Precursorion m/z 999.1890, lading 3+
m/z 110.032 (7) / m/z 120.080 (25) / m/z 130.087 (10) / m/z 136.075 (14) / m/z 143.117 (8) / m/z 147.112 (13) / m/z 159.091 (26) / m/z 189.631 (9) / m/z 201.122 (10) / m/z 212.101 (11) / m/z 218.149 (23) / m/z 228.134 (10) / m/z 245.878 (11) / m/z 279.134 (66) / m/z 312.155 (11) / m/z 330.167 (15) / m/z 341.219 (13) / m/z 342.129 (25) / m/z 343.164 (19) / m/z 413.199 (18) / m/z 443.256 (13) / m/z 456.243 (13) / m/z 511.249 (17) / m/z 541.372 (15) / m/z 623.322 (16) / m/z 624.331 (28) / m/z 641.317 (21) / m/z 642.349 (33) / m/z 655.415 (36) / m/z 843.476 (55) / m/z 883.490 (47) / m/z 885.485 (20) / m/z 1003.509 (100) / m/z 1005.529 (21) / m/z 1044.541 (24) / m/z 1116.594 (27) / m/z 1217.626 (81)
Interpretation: LGDGLSVIQPEDVIDNITIC(cam)GMGGPLIAK - 0.90
Modified residues: carbamidomethylation on C20; Molecular formula: C130H219N33O43S2; Monoisotopic mass: 2994.5406 Da; Mass error: +1.5 ppm; Intensity explained: 62%; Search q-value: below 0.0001; Observed mass: 2994.545 Da; Residues the ladder does not order: L1-G4, S6-V7, I8-Q9, P10-I17, G21-M22, P25-I27
Marked peaks:
m/z 110.032 (7) = ? / m/z 120.080 (25) = ? / m/z 130.087 (10) = y1-NH3 / m/z 136.075 (14) = ? / m/z 143.117 (8) = a2 / m/z 147.112 (13) = y1 / m/z 159.091 (26) = ? / m/z 189.631 (9) = ? / m/z 201.122 (10) = y2-NH3 / m/z 212.101 (11) = ? / m/z 218.149 (23) = y2 / m/z 228.134 (10) = internal NI / m/z 245.878 (11) = ? / m/z 279.134 (66) = ? / m/z 312.155 (11) = ? / m/z 330.167 (15) = ? / m/z 341.219 (13) = internal VIQ / m/z 342.129 (25) = internal PED / m/z 343.164 (19) = b4 / m/z 413.199 (18) = ? / m/z 443.256 (13) = ? / m/z 456.243 (13) = b5 / m/z 511.249 (17) = ? / m/z 541.372 (15) = y5 / m/z 623.322 (16) = ? / m/z 624.331 (28) = b7-H2O / m/z 641.317 (21) = ? / m/z 642.349 (33) = b7 / m/z 655.415 (36) = y7 / m/z 843.476 (55) = y9 / m/z 883.490 (47) = b9 / m/z 885.485 (20) = ? / m/z 1003.509 (100) = y10 / m/z 1005.529 (21) = ? / m/z 1044.541 (24) = ? / m/z 1116.594 (27) = y11 / m/z 1217.626 (81) = y12

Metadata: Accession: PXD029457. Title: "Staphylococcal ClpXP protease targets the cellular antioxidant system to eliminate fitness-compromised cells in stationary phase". Organism(s): Staphylococcus aureus. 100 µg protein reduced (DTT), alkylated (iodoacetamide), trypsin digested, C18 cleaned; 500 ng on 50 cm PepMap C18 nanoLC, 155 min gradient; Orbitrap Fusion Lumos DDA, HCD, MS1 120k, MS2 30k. Proteins were proteolysed with trypsin. Mass spectrometer: Orbitrap Fusion Lumos.